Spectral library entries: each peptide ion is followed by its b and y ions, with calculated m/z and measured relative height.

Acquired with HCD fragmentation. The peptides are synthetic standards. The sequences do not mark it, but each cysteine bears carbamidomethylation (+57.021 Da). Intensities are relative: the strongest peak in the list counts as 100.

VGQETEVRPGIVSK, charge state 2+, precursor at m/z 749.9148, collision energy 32
147.113 : 21.2 = y1+,
234.145 : 65.2 = y2+,
285.156 : 35.3 = b3+,
333.213 : 26.3 = y3+,
414.198 : 12.7 = b4+,
543.319 : 8.4 = y10++,
600.372 : 36.0 = y6+,
671.870 : 25.4 = y12++,
700.381 : 100.0 = y13++,
756.473 : 29.3 = y7+,
855.541 : 41.8 = y8+,
899.458 : 28.3 = b8+,
984.584 : 44.0 = y9+,
1085.631 : 83.7 = y10+,
1166.616 : 36.4 = b11+,
1214.674 : 64.7 = y11+,
1265.685 : 32.1 = b12+,
1352.717 : 13.2 = b13+,
1399.754 : 18.7 = y13+

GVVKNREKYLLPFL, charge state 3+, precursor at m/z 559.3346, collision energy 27
132.102 : 35.0 = y1+,
157.097 : 7.4 = b2+,
256.166 : 3.1 = b3+,
279.170 : 14.3 = y2+,
327.706 : 0.3 = b6++,
376.223 : 35.6 = y3+,
392.227 : 0.2 = b7++,
456.275 : 1.1 = b8++,
489.307 : 1.7 = y4+,
498.303 : 0.3 = b5+,
537.806 : 1.5 = b9++,
594.348 : 8.4 = b10++,
646.872 : 1.2 = y10++,
650.890 : 100.0 = b11++,
654.405 : 0.7 = b6+,
699.417 : 13.4 = b12++,
710.919 : 2.9 = y11++,
760.453 : 5.7 = y12++,
765.455 : 0.3 = y6+,
772.951 : 65.5 = b13++,
783.447 : 1.2 = b7+,
911.542 : 0.3 = b8+,
1187.690 : 0.7 = b10+,
1300.774 : 1.0 = b11+

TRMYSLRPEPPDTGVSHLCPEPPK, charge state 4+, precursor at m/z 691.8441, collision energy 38
147.113 : 25.6 = y1+,
171.113 : 11.2 = y3++,
244.166 : 61.6 = y2+,
341.218 : 100.0 = y3+,
454.742 : 8.3 = b7++,
532.763 : 4.8 = y9++,
567.314 : 10.7 = y5+,
567.790 : 44.0 = b9++,
616.316 : 9.1 = b10++,
639.292 : 6.5 = b5+,
642.316 : 18.7 = b17+++,
680.011 : 6.9 = b18+++,
722.356 : 37.5 = b12++,
727.344 : 13.9 = y6+,
733.354 : 24.9 = b19+++,
801.391 : 26.8 = b14++,
840.428 : 9.5 = y7+,
850.925 : 20.7 = b15++,
894.441 : 47.1 = b16++,
962.970 : 15.4 = b17++,
1019.512 : 6.0 = b18++,
1064.519 : 7.7 = y9+

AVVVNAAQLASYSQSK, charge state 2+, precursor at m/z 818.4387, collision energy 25
171.113 : 32.5 = b2+,
234.145 : 10.8 = y2+,
270.181 : 77.7 = b3+,
362.203 : 7.6 = y3+,
369.250 : 24.6 = b4+,
449.235 : 30.0 = y4+,
483.293 : 6.9 = b5+,
554.330 : 23.9 = b6+,
612.299 : 9.9 = y5+,
625.367 : 7.8 = b7+,
683.852 : 11.7 = y13++,
699.331 : 42.7 = y6+,
733.386 : 10.3 = y14++,
753.425 : 7.3 = b8+,
770.368 : 58.1 = y7+,
866.509 : 22.9 = b9+,
883.452 : 40.9 = y8+,
937.547 : 7.2 = b10+,
1011.511 : 61.9 = y9+,
1082.548 : 78.7 = y10+,
1153.585 : 41.5 = y11+,
1267.628 : 100.0 = y12+,
1366.696 : 35.5 = y13+,
1465.765 : 13.9 = y14+

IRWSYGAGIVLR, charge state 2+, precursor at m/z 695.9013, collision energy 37
175.119 : 100.0 = y1+,
270.192 : 27.1 = b2+,
288.203 : 9.4 = y2+,
387.271 : 6.1 = y3+,
417.716 : 2.8 = b7++,
446.227 : 5.9 = b8++,
456.272 : 3.1 = b3+,
500.355 : 2.1 = y4+,
502.769 : 1.8 = b9++,
543.304 : 4.0 = b4+,
557.377 : 11.7 = y5+,
561.309 : 2.2 = y10++,
628.414 : 7.7 = y6+,
639.359 : 14.4 = y11++,
685.436 : 45.1 = y7+,
706.367 : 2.5 = b5+,
763.389 : 6.7 = b6+,
834.426 : 7.4 = b7+,
848.499 : 35.0 = y8+,
891.447 : 66.4 = b8+,
935.531 : 66.6 = y9+,
1004.531 : 43.6 = b9+,
1103.600 : 29.1 = b10+,
1121.610 : 95.9 = y10+,
1216.684 : 12.4 = b11+